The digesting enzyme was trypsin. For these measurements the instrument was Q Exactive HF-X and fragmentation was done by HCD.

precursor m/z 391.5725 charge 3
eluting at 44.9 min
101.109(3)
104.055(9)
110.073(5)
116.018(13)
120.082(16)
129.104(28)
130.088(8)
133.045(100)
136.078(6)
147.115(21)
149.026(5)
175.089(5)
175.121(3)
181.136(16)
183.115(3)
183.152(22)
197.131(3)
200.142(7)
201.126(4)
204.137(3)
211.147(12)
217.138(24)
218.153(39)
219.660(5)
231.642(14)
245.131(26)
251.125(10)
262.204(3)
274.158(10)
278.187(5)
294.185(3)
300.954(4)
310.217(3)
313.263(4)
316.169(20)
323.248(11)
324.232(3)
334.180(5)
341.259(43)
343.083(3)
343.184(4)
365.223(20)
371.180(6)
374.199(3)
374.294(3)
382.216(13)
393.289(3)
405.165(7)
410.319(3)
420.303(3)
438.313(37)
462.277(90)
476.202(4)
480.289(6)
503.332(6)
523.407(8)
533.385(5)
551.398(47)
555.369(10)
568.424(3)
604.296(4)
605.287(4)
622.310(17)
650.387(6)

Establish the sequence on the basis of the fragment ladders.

The neutral mass is 1171.696 Da for the 3+ precursor at m/z 391.5725.

With water plus a proton (19.018) as the starting point, the y ladder from the C-terminus reads:
y1 147.115: +128.097 = K
y2 218.153: +71.038 = A
y3 365.223: +147.070 = F
y4 462.277: +97.054 = P
y5 622.310: +160.033 = C(+57.02)
Going from the last y ion to the whole peptide (MH+): 550.39 = an unresolved gap

For the b series, read from the N-terminus and start from a proton (1.007):
b(n) 341.259: +340.252 = an unresolved gap
b(n) 438.313: +97.054 = P
b(n) 551.398: +113.085 = L/I

The steps fix {340.252}PLC[+57.0215]PFAK, where a mass stands for residues that they leave open. Each L may be isoleucine.

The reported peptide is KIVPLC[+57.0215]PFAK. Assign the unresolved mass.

Gap 340.252 -> KIV (340.247)
Total: 1171.679 Da calculated, 1171.696 Da from the precursor.

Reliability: confident, 99%
Labelled peaks: 101.109: a1, 120.082: F immonium, 129.104: y1-18, 130.088: y1-17, 133.045: C(cam) immonium, 147.115: y1, 183.115: y3^2+, 197.131: int(VP), 200.142: y2-18, 201.126: y2-17, 211.147: b4-17^2+, 217.138: int(PF-28), 218.153: y2, 219.660: b4^2+, 231.642: y4^2+, 245.131: int(PF), 310.217: int(IVP), 313.263: a3, 316.169: int(PFA), 323.248: b3-18, 324.232: b3-17, 341.259: b3, 365.223: y3, 371.180: int(PLC[+57.0215]), 405.165: int(C[+57.0215]PF), 410.319: a4, 420.303: b4-18, 438.313: b4, 462.277: y4, 476.202: int(C[+57.0215]PFA), 523.407: a5, 533.385: b5-18, 551.398: b5, 605.287: y5-17, 622.310: y5